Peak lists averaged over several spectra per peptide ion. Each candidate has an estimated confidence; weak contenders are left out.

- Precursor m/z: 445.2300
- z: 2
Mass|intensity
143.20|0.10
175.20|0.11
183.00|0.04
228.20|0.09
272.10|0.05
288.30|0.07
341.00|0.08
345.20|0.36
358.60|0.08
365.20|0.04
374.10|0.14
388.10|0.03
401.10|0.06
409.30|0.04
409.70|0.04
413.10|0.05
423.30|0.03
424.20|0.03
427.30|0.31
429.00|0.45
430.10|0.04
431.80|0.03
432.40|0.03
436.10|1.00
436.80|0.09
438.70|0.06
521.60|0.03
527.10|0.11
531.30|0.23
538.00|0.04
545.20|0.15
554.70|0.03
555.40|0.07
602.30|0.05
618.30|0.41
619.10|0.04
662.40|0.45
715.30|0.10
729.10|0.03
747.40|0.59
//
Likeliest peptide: AAESWGIR (very strong, 99%)
Modifications: none
Explained intensity: 62%
Backbone bonds with an ion: 7 of 7
Protein's organism: Schizosaccharomyces pombe
Stretches of unproven order: none
What each peak is: 175.20 y1, 288.30 y2, 345.20 y3, 531.30 y4, 618.30 y5, 747.40 y6, 374.10 y6++, 409.70 y7++, 143.20 b2, 272.10 b3, 545.20 b5, 602.30 b6, 715.30 b7, 341.00 b4-H2O, 527.10 b5-H2O, 436.10 p-H2O++

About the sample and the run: Source species: Schizosaccharomyces pombe. Peptide fragmentation: CID. Low-resolution MS/MS; allow 0.5 m/z on fragment masses.